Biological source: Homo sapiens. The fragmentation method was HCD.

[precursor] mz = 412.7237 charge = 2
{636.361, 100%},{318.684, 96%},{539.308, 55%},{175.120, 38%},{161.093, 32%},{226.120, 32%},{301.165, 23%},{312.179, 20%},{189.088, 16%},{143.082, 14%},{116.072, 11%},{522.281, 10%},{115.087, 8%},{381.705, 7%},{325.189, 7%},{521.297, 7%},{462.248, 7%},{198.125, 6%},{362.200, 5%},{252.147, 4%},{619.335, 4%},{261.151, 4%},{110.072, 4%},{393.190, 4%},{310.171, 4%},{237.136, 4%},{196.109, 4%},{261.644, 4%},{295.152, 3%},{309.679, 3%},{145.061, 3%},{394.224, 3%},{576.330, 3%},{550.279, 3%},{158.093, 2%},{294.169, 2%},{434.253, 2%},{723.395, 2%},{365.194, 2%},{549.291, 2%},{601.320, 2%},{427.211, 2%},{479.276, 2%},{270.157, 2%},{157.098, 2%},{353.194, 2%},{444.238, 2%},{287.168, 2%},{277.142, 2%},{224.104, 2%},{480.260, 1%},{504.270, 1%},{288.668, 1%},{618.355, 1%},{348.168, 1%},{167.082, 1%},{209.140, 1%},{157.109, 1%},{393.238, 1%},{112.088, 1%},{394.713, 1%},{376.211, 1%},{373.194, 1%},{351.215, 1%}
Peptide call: TSPQVHR, very strong
Modifications: none
Theoretical neutral mass: 823.4300 Da
Mass error: +3.4 ppm
Intensity explained: 80%
Bond coverage: 5 of 6
Protein: Podocan (PODN, Q7Z5L7)
Position in protein: 417-423
Taxon: Homo sapiens
Neutral mass: 823.433 Da
Residues the ladder does not order: Q4-V5
Ions assigned: {"110.07": "imm H", "112.09": "imm R-NH3", "157.11": "y1-H2O", "158.09": "y1-NH3", "161.09": "a2", "175.12": "y1", "189.09": "b2", "198.13": "int(PQ-CO)", "209.14": "int(VH-CO)", "226.12": "int(PQ)", "237.14": "int(VH)", "261.64": "y4-NH3^2+", "270.16": "y4^2+", "294.17": "y2-H2O", "295.15": "y2-NH3", "310.17": "y5-NH3^2+", "312.18": "y2", "318.68": "y5^2+", "325.19": "int(PQV)", "353.19": "y6-H2O^2+", "362.20": "y6^2+", "365.19": "int(QVH)", "393.24": "y3-H2O", "394.22": "y3-NH3", "462.25": "int(PQVH)", "521.30": "y4-H2O", "522.28": "y4-NH3", "539.31": "y4", "619.34": "y5-NH3", "636.36": "y5", "723.40": "y6"}